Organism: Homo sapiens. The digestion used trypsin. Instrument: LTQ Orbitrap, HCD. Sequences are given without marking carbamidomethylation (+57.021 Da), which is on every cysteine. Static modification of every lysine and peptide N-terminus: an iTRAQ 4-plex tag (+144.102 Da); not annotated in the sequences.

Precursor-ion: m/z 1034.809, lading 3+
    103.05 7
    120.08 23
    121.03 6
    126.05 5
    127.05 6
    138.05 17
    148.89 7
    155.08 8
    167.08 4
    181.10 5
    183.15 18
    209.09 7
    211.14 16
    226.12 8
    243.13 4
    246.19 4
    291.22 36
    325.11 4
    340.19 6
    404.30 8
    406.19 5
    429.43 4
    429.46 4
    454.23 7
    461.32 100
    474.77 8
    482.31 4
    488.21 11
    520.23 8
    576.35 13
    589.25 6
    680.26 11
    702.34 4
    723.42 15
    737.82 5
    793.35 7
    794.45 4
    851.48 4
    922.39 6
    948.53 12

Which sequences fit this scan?
NM(+15.99)NCIEMGGNPLENSGFEPGAFDGLK
Chance of being right: 0.99

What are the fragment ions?
y1 +K (291.22); y2 +L (404.30); y3 +G (461.32); y4 +D (576.35); y5 +F (723.42); y6 +A (794.45); y7 +G (851.48); y8 +P (948.53); y8++ (474.77); b2 +NM(+15.99) (406.19); b3 +N (520.23); b4 +C (680.26); b5 +I (793.35); b6 +E (922.39); internal PG (155.08); internal PL-CO (183.15); internal PL (211.14); internal PGA (226.12); internal IE (243.13); internal PLE (340.19); internal NPLE (454.23); internal PGAFD (488.21); imm. F (120.08)